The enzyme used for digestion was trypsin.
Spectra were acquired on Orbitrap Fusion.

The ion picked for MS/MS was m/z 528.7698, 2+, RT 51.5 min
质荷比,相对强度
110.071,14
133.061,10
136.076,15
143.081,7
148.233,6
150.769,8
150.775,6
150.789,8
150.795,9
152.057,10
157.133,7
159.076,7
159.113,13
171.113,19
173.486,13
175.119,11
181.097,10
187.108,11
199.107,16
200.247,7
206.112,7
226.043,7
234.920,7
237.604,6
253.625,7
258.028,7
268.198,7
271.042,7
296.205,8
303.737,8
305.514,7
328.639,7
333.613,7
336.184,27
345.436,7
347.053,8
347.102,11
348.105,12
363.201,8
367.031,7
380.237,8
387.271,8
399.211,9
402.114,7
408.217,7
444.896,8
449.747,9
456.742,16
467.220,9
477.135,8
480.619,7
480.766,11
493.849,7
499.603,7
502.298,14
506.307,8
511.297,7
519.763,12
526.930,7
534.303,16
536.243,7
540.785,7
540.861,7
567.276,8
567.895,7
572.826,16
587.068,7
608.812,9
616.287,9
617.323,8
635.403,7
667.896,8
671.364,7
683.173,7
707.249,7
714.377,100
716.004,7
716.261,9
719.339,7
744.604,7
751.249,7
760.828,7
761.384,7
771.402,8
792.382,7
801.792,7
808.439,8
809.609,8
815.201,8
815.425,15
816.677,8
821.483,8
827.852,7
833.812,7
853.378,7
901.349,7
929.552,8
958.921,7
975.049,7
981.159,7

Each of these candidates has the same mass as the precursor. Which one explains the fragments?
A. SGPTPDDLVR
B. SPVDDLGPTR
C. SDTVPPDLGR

A, peptide SGPTPDDLVR.

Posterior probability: 99%
Annotation:
| m/z | ion |
|---|---|
| 175.12 | y1 |
| 387.27 | y3 |
| 502.30 | y4 |
| 617.32 | y5 |
| 714.38 | y6 |
| 815.43 | y7 |
| 408.22 | y7²⁺ |
| 456.74 | y8²⁺ |
| 399.21 | y7-H2O²⁺ |
| 519.76 | parent-H2O²⁺ |